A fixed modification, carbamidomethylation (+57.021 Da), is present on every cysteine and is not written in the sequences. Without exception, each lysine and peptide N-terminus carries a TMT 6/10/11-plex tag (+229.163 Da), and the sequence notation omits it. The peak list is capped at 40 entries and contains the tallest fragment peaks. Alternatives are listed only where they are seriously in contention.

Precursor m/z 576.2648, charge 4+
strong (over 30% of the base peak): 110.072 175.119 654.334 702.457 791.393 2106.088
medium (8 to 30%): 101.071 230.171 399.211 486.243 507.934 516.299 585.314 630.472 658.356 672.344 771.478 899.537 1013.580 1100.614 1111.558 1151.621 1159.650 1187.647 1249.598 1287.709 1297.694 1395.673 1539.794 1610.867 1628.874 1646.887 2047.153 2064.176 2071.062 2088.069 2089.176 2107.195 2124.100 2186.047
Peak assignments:
| m/z | ion |
|---|---|
| 110.072 | imm. H |
| 175.119 | y1 |
| 791.393 | y7-H3PO4 |
| 702.457 | b2 |
| 654.334 | y6-H3PO4 |
| 585.314 | y5 |
| 486.243 | y4 |
| 1187.647 | b7-H3PO4 |
| 658.356 | b8-H3PO4^2+ |
| 771.478 | b3-H3PO4 |
| 1013.580 | b5-H3PO4 |
| 899.537 | b4-H3PO4 |
| 230.171 | whole tag |
| 1100.614 | b6-H3PO4 |
| 1111.558 | b5 |
| 101.071 | imm. Q |
| 1395.673 | b8-H2O |
| 399.211 | y3 |
Putative IDs:
- KDS(+79.97)QNSSQHS(+79.97)VSSHR (0.60)
- KDSQNS(+79.97)SQHS(+79.97)VSSHR (0.25)
- KDSQNSS(+79.97)QHS(+79.97)VSSHR (0.10)
Too few site-determining ions to place the modification firmly.
Protein match: Membrane-associated guanylate kinase, WW and PDZ domain-containing protein 1 (MAGI1, Q96QZ7)
Protein positions: 739-753

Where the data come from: The specimen is from Homo sapiens. Sample details: strain: iPSC line with NKX2-1 GFP and SFTPC tdTomato reporters; material: iPSC-derived alveolar epithelial type 2 cells; genotype: doxycycline-inducible KRAS G12D in AAVS1; extract: phosphopeptide enrichment; tmt mix: doxycycline vs vehicle. Enzymatic digestion was performed using trypsin. Instrument for these spectra: Q Exactive HF-X. Charge deconvolution was applied to those fragments whose charge was readable.